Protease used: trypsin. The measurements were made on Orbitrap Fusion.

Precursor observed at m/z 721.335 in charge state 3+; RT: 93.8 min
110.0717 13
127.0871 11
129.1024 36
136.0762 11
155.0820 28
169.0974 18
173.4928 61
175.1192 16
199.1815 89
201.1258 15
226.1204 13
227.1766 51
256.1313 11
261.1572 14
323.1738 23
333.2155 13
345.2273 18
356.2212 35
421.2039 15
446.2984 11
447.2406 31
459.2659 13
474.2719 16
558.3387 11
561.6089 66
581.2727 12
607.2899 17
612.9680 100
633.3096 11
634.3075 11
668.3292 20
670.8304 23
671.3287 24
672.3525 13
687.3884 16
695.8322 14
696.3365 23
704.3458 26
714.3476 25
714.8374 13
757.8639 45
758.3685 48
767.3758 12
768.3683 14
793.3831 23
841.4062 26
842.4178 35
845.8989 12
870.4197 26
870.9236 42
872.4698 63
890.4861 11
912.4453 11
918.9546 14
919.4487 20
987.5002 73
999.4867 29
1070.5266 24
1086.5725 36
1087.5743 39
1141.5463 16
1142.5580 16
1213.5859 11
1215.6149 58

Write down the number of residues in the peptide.
23 residues long.

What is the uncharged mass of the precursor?
In daltons, 2160.983, from (m/z − 1.00728) × 3.

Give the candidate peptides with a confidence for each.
{"[Gln->pyro-Glu]-QDVPGPASSGAAAASAHAADWNK": "99%"}

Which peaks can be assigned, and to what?
imm H	110.0717
y_1-H2O	129.1024
y_2	261.1572
y_7²⁺	421.2039
y_3	447.2406
y_20³⁺	612.9680
y_5	633.3096
y_14²⁺	670.8304
y_14²⁺ 13C	671.3287
y_6	704.3458
y_15²⁺	714.3476
y_16²⁺	757.8639
y_16²⁺ 13C	758.3685
y_17²⁺	793.3831
y_7	841.4062
y_19²⁺	870.4197
y_19²⁺ 13C	870.9236
y_8	912.4453
y_20²⁺	918.9546
y_20²⁺ 13C	919.4487
y_9	999.4867
y_11	1141.5463
y_11 13C	1142.5580